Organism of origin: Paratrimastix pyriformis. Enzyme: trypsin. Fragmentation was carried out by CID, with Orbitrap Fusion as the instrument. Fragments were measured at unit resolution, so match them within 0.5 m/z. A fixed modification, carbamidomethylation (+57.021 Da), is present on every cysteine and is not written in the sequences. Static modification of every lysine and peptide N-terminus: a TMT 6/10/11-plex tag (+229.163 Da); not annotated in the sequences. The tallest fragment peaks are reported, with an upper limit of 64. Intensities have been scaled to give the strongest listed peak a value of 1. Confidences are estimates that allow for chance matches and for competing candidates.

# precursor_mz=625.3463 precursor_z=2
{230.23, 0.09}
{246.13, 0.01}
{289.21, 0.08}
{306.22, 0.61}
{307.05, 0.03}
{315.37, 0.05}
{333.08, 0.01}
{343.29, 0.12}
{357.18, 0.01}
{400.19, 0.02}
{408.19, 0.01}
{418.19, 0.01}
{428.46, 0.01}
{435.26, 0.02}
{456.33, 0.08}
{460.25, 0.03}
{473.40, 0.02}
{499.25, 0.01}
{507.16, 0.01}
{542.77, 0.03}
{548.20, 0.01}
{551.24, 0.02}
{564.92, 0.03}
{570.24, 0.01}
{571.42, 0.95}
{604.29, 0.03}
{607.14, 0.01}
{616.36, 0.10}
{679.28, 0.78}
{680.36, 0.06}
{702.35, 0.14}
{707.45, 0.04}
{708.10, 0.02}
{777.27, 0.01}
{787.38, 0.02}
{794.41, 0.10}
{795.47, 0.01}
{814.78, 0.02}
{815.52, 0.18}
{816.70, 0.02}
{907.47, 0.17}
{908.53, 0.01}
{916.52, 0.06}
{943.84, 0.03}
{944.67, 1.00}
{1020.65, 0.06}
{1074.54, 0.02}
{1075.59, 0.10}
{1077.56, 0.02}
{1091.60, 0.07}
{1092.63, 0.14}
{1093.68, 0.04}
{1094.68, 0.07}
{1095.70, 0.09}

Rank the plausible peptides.
#1 LIDMLEMR (confident, 99%)

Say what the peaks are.
289.21 y2-NH3
306.22 y2
315.37 a1
343.29 b1
435.26 y3
456.33 b2
571.42 b3
616.36 parent-H2O(2+)
679.28 y5
680.36 y5 isotope
702.35 b4
794.41 y6
795.47 y6 isotope
815.52 b5
816.70 b5 isotope
907.47 y7
908.53 y7 isotope
916.52 a6
944.67 b6
1075.59 b7